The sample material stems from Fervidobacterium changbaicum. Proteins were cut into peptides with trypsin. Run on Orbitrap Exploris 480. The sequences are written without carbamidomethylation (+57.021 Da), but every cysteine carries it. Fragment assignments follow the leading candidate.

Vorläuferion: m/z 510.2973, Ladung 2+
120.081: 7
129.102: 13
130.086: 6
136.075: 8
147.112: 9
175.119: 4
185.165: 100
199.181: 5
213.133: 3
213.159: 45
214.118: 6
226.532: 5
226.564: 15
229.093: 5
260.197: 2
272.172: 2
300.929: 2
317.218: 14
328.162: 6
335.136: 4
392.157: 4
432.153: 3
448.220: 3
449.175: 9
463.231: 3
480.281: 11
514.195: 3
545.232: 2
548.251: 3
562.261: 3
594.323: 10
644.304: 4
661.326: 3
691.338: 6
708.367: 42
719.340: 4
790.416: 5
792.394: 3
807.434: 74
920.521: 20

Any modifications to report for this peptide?
No, nothing to report.

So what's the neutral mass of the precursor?
Result 1018.580 Da; calc: (m/z − 1.00728) × 2.

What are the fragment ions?
129.102: y1-H2O, 130.086: y1-NH3, 136.075: immonium Y, 147.112: y1, 185.165: a2, 213.159: b2, 214.118: int. VN, 229.093: int. NN, 260.197: y2, 317.218: y3, 328.162: int. VNN, 335.136: int. NYG, 392.157: int. NNY, 448.220: int. NYGI, 449.175: int. NNYG, 480.281: y4, 594.323: y5, 691.338: y6-NH3, 708.367: y6, 807.434: y7, 920.521: y8

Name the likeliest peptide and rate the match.
VLVNNYGIK
ID confidence: near certain, 99%

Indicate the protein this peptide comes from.
Hydroxylamine reductase (hcp, A0ABX5QUP9), residues 406 to 414.